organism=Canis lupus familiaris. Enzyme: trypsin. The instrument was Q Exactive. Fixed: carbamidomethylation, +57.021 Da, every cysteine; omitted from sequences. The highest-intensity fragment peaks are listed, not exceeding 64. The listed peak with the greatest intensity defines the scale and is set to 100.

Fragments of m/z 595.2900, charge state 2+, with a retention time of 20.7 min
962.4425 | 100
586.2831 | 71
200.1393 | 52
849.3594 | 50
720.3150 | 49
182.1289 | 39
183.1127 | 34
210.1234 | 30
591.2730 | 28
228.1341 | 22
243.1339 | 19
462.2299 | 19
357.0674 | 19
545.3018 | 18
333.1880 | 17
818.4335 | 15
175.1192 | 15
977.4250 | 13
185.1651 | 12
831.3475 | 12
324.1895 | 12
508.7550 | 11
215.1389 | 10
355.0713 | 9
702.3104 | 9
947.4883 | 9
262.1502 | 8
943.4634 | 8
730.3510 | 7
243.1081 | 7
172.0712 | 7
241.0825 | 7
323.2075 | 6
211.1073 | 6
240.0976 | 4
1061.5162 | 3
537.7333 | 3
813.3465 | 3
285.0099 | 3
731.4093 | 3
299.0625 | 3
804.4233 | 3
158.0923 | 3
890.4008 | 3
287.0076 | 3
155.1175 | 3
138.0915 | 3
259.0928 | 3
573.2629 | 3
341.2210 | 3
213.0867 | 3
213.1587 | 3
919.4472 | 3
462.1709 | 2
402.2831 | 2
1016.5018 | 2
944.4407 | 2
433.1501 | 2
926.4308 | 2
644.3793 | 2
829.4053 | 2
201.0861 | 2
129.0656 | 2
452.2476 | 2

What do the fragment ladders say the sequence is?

Precursor m/z 595.2900, charge 2+, neutral mass 1188.565 Da.

The y series is read from the C-terminus and starts from water plus a proton (19.018):
y1 175.1192: +156.1014 = R
y2 262.1502: +87.0310 = S
y3 333.1880: +71.0378 = A
y4 462.2299: +129.0419 = E
y5 591.2730: +129.0431 = E
y6 720.3150: +129.0420 = E
y7 849.3594: +129.0444 = E
y8 962.4425: +113.0831 = L/I
y9 1061.5162: +99.0737 = V
From the last y ion to the intact peptide (MH+): 128.06 = Q

Beginning at a proton (1.007), read the b ions from the N-terminus:
b2 228.1341: +227.1268 = possibly A + R, or L/I + N, or Q + V (order not shown)
b3 341.2210: +113.0869 = L/I

Sequence matched: QVLEEEEASR (theoretical mass 1188.562 Da). The ladders do not distinguish L from I.

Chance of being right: 99%
Peak identities: 175.1192 (y1); 262.1502 (y2); 333.1880 (y3); 462.2299 (y4); 591.2730 (y5); 720.3150 (y6); 849.3594 (y7); 962.4425 (y8); 1061.5162 (y9); 228.1341 (b2); 341.2210 (b3); 158.0923 (y1-NH3); 573.2629 (y5-H2O); 702.3104 (y6-H2O); 831.3475 (y7-H2O); 944.4407 (y8-H2O); 210.1234 (b2-H2O); 211.1073 (b2-NH3); 323.2075 (b3-H2O); 324.1895 (b3-NH3); 452.2476 (b4-H2O); 200.1393 (a2); 586.2831 (prec-H2O(2+)); 185.1651 (int VL-CO); 201.0861 (int EA); 213.1587 (int VL); 215.1389 (int LE-CO); 241.0825 (int EE-H2O); 243.1339 (int LE); 259.0928 (int EE)